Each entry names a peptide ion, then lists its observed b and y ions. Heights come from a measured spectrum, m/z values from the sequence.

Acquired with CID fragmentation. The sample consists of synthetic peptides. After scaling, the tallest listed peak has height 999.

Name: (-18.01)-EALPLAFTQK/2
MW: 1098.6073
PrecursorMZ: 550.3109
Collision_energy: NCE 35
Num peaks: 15
183.076 10 b2
296.160 30 b3
376.219 180 y3
393.213 40 b4
402.734 999 y7++
459.276 70 y8++
506.297 230 b5
523.287 360 y4
577.334 310 b6
594.325 230 y5
707.409 30 y6
724.403 150 b7
804.461 150 y7
825.451 20 b8
953.509 10 b9

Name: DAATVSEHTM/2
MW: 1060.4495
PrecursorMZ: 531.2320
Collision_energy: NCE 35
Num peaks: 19
187.071 60 b2
251.106 30 y2
258.108 90 b3
359.156 140 b4
388.165 40 y3
406.183 10 b8++
438.200 999 y8++
456.707 20 b9++
458.225 130 b5
473.719 100 y9++
517.208 70 y4
545.257 30 b6
604.240 519 y5
674.299 50 b7
703.308 310 y6
804.356 280 y7
811.358 50 b8
875.393 160 y8
912.406 40 b9

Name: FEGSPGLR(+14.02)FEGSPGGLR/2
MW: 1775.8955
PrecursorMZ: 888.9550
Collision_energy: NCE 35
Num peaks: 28
277.118 10 b2
334.140 10 b3
402.246 10 y4
460.235 80 y9++
499.299 80 y5
545.294 10 y10++
567.783 30 b10++
586.331 40 y6
630.346 10 y12++
639.809 10 b12++
643.352 310 y7
678.873 60 y13++
688.330 20 b7
722.389 20 y14++
745.357 10 b15++
750.900 999 y15++
772.395 60 y8
801.899 20 b16++
815.421 20 y16++
858.447 90 b8
919.463 190 y9
1005.515 20 b9
1134.558 270 b10
1191.579 20 b11
1278.611 90 b12
1432.686 10 b14
1489.707 20 b15
1602.791 70 b16